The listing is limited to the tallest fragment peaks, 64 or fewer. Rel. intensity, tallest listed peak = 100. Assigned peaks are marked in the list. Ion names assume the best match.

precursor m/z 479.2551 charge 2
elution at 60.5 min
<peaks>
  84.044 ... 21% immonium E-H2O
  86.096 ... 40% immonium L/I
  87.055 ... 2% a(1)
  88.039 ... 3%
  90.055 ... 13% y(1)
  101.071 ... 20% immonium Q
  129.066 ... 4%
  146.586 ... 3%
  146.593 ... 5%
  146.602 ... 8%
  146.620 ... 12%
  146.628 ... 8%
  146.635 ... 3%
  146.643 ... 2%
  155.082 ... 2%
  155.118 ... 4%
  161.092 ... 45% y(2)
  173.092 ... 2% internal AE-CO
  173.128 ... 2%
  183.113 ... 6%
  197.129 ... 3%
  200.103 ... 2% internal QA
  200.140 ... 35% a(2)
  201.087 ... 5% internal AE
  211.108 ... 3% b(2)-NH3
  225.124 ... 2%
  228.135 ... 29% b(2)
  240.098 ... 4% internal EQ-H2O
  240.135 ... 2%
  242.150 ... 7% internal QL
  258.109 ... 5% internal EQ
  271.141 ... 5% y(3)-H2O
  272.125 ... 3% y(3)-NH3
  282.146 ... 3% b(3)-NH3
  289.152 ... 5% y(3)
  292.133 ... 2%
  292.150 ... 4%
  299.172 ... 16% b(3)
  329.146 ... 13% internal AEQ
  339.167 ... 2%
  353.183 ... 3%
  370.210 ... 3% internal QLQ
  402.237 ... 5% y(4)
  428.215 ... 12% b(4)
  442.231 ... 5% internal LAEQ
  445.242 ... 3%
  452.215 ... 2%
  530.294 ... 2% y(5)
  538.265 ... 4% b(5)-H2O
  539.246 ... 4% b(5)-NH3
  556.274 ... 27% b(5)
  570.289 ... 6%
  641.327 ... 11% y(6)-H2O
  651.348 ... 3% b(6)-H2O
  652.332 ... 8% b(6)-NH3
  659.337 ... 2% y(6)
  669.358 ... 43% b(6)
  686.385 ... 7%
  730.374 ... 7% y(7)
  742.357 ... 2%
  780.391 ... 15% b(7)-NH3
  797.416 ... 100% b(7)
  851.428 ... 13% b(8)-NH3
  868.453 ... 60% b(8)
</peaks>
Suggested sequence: NLAEQLQAA, firm, 99%
Chemical formula: C40H68N12O15 | Calculated monoisotopic mass: 956.4927 Da | Mass error: +3.1 ppm | Backbone bonds with an ion: 7 of 8 | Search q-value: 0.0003 | Species: Homo sapiens | Order taken from the database: N1-L2

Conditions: The analysed material came from Homo sapiens. The sample: run type: fraction series; strain: SK-N-MC expressing HLA-A*02:01; material: cells; health: Ewing sarcoma; treatment: untreated; extract: HLA class I peptides (bb7.2 immunoprecipitation); fraction: 7. No enzymatic digestion preceded the measurement of these peptides. Analysis was carried out on Orbitrap Fusion.